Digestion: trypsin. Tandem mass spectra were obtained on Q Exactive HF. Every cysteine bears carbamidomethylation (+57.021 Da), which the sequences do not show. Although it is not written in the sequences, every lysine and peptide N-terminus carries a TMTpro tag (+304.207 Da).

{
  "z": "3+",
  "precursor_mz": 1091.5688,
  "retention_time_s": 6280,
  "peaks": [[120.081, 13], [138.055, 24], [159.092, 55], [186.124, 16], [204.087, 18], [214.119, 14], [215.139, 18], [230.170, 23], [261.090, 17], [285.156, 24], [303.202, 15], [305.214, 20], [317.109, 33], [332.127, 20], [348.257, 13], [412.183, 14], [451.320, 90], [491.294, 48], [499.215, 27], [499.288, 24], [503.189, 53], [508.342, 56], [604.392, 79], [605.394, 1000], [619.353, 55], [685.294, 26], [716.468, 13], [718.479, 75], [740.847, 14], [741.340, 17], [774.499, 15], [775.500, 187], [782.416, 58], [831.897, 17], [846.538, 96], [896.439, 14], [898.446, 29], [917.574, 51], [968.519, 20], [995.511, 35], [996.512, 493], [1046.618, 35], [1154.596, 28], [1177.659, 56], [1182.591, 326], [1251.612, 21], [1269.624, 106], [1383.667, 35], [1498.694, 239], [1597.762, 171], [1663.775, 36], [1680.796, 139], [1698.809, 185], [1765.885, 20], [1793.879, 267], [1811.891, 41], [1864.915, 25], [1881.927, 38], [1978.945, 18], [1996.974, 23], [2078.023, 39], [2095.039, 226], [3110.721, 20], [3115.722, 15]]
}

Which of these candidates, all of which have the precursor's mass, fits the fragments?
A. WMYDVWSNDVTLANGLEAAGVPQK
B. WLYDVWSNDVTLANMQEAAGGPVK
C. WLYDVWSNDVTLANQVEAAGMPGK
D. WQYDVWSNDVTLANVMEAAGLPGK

The peptide is WQYDVWSNDVTLANVMEAAGLPGK (D). Matched b and y ions: 3 for A, 2 for B, 5 for C and 22 for D.

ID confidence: firm
Annotation: y3 at 605.39 | b5 at 996.51 | b6 at 1182.59 | b12-H2O at 1793.88 | b9 at 1498.69 | y5 at 775.50 | b11 at 1698.81 | b10 at 1597.76 | b11-H2O at 1680.80 | b7 at 1269.62 | y6 at 846.54 | y1 at 451.32 | y4 at 718.48 | b3 at 782.42 | y9 at 1177.66 | y2 at 508.34 | b2 at 619.35 | immonium W at 159.09 | int. WSND at 503.19 | y7 at 917.57 | b1 at 491.29 | b12 at 1811.89 | b15-H2O at 2078.02 | b8 at 1383.67 | y8 at 1046.62 | int. SND at 317.11 | a6 at 1154.60 | b13-H2O at 1864.92 | int. ANV at 285.16 | b14 at 1996.97 | b7-H2O at 1251.61 | int. MEA at 332.13 | a5 at 968.52 | cleaved tag at 305.21 | int. TL at 215.14 | int. ME at 261.09 | int. NV-CO at 186.12 | y3++ at 303.20 | int. NV at 214.12